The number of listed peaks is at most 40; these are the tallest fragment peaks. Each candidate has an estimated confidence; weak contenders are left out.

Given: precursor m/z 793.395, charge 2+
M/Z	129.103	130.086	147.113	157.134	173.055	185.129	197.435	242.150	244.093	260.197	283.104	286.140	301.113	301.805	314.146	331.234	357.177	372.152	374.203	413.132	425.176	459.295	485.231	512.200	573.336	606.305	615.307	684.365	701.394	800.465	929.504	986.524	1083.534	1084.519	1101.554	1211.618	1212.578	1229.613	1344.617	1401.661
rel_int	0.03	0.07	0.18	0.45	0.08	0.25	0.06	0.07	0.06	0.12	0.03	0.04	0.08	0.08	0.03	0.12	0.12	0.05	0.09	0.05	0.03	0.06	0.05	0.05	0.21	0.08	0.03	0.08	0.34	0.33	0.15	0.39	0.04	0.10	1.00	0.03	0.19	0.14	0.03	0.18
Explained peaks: y1 = 147.113 | y2 = 260.197 | y3 = 331.234 | y4 = 459.295 | y5 = 573.336 | y6 = 701.394 | y7 = 800.465 | y8 = 929.504 | y9 = 986.524 | y10 = 1101.554 | y11 = 1229.613 | y11^2 = 615.307 | y13 = 1401.661 | b2 = 185.129 | b3 = 242.150 | b4 = 357.177 | b5 = 485.231 | y1-H2O = 129.103 | y1-NH3 = 130.086 | y6-NH3 = 684.365 | y10-H2O = 1083.534 | y10-NH3 = 1084.519 | y11-NH3 = 1212.578 | y11-H2O^2 = 606.305 | a2 = 157.134 | int GD = 173.055 | int DQ = 244.093 | int LGD = 286.140 | int GDQ = 301.113 | int NQA = 314.146
Peptide matches:
1. ALGDQN(deam)GEVQNQAIK	99%
Modifications: deamidation on N6
Explained intensity: 91%
Cleavages seen: 13 of 14
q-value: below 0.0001
Stretches of unproven order: A1-L2

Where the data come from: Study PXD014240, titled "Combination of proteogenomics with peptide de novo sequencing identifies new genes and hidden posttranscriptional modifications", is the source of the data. Taxonomy: Sordaria macrospora. Experimental condition: strain: R19027 (wild type); genotype: wild type; genome: PRJNA391581; material: mycelium; time: 7 days; medium: BMM liquid medium; method: trypsin digestion, pH 8. Digestion was done with trypsin.